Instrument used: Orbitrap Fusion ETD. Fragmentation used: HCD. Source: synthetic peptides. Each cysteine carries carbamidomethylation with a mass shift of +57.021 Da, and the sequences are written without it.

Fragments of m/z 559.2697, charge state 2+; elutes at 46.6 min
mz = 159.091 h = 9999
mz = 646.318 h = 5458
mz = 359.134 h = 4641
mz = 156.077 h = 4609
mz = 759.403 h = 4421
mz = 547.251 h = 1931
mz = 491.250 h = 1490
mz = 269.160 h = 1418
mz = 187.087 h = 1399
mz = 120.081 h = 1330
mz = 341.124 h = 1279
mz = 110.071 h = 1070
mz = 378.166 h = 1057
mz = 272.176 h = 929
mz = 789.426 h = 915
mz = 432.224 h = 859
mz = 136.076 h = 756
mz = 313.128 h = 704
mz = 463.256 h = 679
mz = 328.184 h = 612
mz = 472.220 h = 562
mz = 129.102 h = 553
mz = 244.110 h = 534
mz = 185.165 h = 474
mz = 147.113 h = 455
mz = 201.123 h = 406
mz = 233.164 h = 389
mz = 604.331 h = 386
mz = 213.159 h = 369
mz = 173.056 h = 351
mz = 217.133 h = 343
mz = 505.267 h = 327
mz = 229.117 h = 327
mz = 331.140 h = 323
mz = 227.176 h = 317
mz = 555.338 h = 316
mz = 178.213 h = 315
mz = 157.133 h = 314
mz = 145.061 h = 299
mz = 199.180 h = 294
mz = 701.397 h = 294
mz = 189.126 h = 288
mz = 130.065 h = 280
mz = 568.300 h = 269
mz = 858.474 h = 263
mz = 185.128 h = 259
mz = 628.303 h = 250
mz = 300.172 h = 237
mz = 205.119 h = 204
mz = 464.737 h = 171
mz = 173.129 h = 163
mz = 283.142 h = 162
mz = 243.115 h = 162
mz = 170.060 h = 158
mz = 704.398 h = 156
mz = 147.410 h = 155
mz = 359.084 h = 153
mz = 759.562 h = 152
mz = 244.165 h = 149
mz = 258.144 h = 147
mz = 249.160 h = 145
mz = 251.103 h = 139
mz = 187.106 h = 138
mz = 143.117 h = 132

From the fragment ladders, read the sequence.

Neutral precursor mass: 1116.525 Da, from m/z 559.2697 at charge 2+.

Beginning at water plus a proton (19.018), read the y ions from the C-terminus:
y1 156.077: +137.059 = H
y2 269.160: +113.083 = L/I
y3 432.224: +163.064 = Y
y4 547.251: +115.027 = D
y5 646.318: +99.067 = V
y6 759.403: +113.085 = L/I
From the final y ion to the whole peptide (MH+): 358.13 = a gap, left open

b ladder (N-terminus first), start = proton (1.007):
b2 173.056: +172.049 = a gap that fits D + G (order open)
b3 359.134: +186.078 = W
b4 472.220: +113.086 = L/I

Together the steps give <gap 172.049>WLVDYLH, with each open stretch written as its mass. L = Leu or Ile.

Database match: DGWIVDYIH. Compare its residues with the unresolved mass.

Gap 172.049 -> DG (172.048)
The whole peptide comes to 1116.524 Da, against 1116.525 measured.

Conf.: very strong
Identified fragments:
159.091: immonium W
646.318: y5
359.134: b3
156.077: y1
759.403: y6
547.251: y4
491.250: int IVDY
269.160: y2
341.124: b3-18
110.071: immonium H
378.166: int VDY
272.176: int WI-28
432.224: y3
136.076: immonium Y
328.184: int IVD
472.220: b4
244.110: int GW
185.165: int IV-28
213.159: int IV
173.056: b2
331.140: a3
145.061: a2
628.303: y5-18
300.172: int WI